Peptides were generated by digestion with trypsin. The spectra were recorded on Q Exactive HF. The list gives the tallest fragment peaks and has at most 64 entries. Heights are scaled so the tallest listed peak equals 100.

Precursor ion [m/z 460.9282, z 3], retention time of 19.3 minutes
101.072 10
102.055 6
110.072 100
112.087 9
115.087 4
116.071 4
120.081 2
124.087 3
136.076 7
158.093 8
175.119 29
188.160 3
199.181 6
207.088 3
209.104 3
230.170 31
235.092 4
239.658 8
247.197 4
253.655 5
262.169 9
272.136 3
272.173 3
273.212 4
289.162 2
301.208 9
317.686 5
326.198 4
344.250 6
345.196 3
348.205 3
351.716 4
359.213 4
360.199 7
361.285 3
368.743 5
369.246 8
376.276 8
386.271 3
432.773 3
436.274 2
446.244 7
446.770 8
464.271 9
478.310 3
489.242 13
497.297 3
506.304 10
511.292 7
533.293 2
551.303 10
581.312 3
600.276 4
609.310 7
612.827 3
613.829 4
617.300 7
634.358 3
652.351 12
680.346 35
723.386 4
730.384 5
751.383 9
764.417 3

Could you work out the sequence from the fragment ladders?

Since the precursor at m/z 460.9282 has charge 3+, its neutral mass is 1379.763 Da.

y series | from C-terminus | start H2O + H+ (19.018):
y1 175.119: +156.101 = R
y2 289.162: +114.043 = N
y3 360.199: +71.037 = A
y4 489.242: +129.043 = E
y5 617.300: +128.058 = Q
y6 730.384: +113.084 = L/I
Step from the final y ion to the whole peptide (MH+): 650.39 = an unassigned stretch

Together the steps give [650.39]LQEANR, with each open stretch written as its mass. Leu and Ile weigh the same, so both are written L.

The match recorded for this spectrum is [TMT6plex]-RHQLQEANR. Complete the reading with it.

- [TMT6plex]-RHQ: calculated 650.382, observed 650.39
The peptide's calculated mass is 1379.758 Da.

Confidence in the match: 99%
Peaks accounted for: 175.119 [y1]; 289.162 [y2]; 360.199 [y3]; 489.242 [y4]; 617.300 [y5]; 730.384 [y6]; 386.271 [b1]; 262.169 [b2^2+]; 326.198 [b3^2+]; 446.770 [b5^2+]; 511.292 [b6^2+]; 158.093 [y1-NH3]; 272.136 [y2-NH3]; 600.276 [y5-NH3]; 506.304 [b2-NH3]; 253.655 [b2-NH3^2+]; 634.358 [b3-NH3]; 317.686 [b3-NH3^2+]; 101.072 [immonium Q]; 102.055 [immonium E]; 110.072 [immonium H]; 112.087 [immonium R-NH3]; 230.170 [intact tag]